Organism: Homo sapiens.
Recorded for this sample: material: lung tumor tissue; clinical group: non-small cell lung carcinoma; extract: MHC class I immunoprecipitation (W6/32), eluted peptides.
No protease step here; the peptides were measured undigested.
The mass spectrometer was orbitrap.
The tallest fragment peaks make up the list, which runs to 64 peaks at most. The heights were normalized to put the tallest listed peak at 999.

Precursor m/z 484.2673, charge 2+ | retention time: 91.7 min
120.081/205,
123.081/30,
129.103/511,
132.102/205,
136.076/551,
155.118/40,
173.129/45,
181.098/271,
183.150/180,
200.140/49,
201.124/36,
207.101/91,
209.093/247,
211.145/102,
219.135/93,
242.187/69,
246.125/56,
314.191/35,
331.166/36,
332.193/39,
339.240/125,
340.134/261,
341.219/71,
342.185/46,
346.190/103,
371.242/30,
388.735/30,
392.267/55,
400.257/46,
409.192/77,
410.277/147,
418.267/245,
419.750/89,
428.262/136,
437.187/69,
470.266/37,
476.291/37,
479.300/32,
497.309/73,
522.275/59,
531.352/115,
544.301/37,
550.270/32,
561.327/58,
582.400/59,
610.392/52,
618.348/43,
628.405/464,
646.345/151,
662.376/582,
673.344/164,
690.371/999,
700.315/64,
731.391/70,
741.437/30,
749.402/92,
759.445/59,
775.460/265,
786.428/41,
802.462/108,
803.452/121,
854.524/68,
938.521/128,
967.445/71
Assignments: 132.10 is y1+, 181.10 is a2+, 201.12 is y2-H2O+, 209.09 is b2+, 219.14 is y2+, 339.24 is PLK internal, 340.13 is b3+, 342.19 is MPL internal, 400.26 is y4-H2O+, 409.19 is a4+, 410.28 is PLKA internal, 418.27 is y4+, 419.75 is y8-H2O++, 437.19 is b4+, 497.31 is PLKAS internal, 522.28 is a5+, 531.35 is y5+, 550.27 is b5+, 610.39 is y6-H2O+, 628.41 is y6+, 731.39 is b7-H2O+, 741.44 is y7-H2O+, 749.40 is b7+, 759.45 is y7+
Candidates: {"[Gln->pyro-Glu]-QPMPLKASL": "99%"}
Theoretical neutral mass: 966.5208 Da
Matched intensity: 35%
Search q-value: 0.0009
Organism: Homo sapiens
Measured neutral mass: 966.520 Da